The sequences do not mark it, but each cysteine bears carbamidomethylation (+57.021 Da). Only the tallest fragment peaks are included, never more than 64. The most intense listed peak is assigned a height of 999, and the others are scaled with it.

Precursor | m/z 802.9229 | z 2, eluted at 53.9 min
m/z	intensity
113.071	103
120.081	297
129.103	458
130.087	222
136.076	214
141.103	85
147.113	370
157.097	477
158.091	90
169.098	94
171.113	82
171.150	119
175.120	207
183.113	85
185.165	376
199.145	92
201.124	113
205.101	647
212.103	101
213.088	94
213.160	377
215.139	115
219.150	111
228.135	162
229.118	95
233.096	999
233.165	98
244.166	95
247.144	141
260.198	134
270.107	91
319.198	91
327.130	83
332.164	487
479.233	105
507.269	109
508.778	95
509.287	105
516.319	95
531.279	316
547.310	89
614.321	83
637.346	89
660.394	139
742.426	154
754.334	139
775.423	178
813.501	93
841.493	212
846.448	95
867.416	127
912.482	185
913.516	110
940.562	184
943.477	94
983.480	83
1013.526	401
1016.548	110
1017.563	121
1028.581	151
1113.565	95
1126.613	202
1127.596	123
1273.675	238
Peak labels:
m/z 147.113: y1 +K
m/z 260.198: y2 +L
m/z 547.310: y5 +SEA
m/z 660.394: y6 +L
m/z 775.423: y7 +D
m/z 912.482: y8 +H
m/z 1013.526: y9 +T
m/z 507.269: y9^2
m/z 1126.613: y10 +I
m/z 1273.675: y11 +F
m/z 637.346: y11^2
m/z 233.096: b2 +TM
m/z 332.164: b3 +V
m/z 479.233: b4 +F
m/z 129.103: y1-H2O
m/z 130.087: y1-NH3
m/z 205.101: a2
m/z 183.113: internal-LS-H2O
m/z 201.124: internal-LS
m/z 215.139: internal-IT
m/z 219.150: internal-VF-CO
m/z 229.118: internal-DL
m/z 247.144: internal-VF
m/z 120.081: F immonium
Top hit: TMVFITHDLSEALK, probability 0.99
Mods: none; Molecular formula: C72H117N17O22S; Theoretical neutral mass: 1603.8280 Da; Precursor error: +2.0 ppm; Matched intensity: 51%; Measured neutral mass: 1603.831 Da; Residues whose order the peaks leave open: T1-M2, S10-A12

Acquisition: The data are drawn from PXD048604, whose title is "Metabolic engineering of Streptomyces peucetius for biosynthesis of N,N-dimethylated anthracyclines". In terms of species, the sample is from Streptomyces peucetius subsp. caesius. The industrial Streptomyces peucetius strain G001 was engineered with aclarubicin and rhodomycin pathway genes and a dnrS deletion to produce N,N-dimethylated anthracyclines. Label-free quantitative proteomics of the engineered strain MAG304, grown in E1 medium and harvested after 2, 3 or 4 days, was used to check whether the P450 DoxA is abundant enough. Protease for the digest: trypsin. MS2 spectra: HCD, acquired on Q Exactive HF.